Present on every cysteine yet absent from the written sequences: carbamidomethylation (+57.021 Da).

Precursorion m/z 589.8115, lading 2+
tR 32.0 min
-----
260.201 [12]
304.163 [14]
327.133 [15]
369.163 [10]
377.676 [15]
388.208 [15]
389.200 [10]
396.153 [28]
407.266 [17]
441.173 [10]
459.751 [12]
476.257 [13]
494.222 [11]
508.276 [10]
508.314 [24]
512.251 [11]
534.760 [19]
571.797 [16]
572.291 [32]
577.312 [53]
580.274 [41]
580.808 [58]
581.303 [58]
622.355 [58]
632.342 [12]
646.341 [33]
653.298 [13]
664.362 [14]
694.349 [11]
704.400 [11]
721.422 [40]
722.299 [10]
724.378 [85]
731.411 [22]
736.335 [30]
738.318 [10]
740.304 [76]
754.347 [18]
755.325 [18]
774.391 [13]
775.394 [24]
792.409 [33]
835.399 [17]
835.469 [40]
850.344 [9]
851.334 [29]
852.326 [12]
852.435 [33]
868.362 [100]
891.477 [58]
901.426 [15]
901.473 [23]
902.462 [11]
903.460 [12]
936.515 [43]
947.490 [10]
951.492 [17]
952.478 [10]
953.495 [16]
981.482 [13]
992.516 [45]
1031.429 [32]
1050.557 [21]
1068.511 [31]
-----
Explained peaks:
m/z 260.20: y2
m/z 327.13: b3-NH3
m/z 407.27: y3
m/z 441.17: b4-NH3
m/z 459.75: y8-H2O++
m/z 508.31: y4
m/z 580.81: parent-H2O++
m/z 581.30: parent-NH3++
m/z 622.36: y5
m/z 653.30: b6-H2O
m/z 704.40: y6-NH3
m/z 721.42: y6
m/z 754.35: b7-H2O
m/z 755.33: b7-NH3
m/z 835.47: y7
m/z 901.43: b8-H2O
m/z 936.52: y8
m/z 1050.56: y9
Possible peptides:
#1 QNTNVNTFLK (confidence 0.99)
Mods: none
Intensity explained: 30%
Bond coverage: 8 of 9
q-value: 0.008
Order taken from the database: L9-K10

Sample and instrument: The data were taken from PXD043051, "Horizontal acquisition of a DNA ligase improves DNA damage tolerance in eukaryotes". Sampled organism(s): Adineta vaga. Experimental condition: material: whole animal soluble protein extract. Proteolytic enzyme: trypsin. Instrument: timsTOF Pro.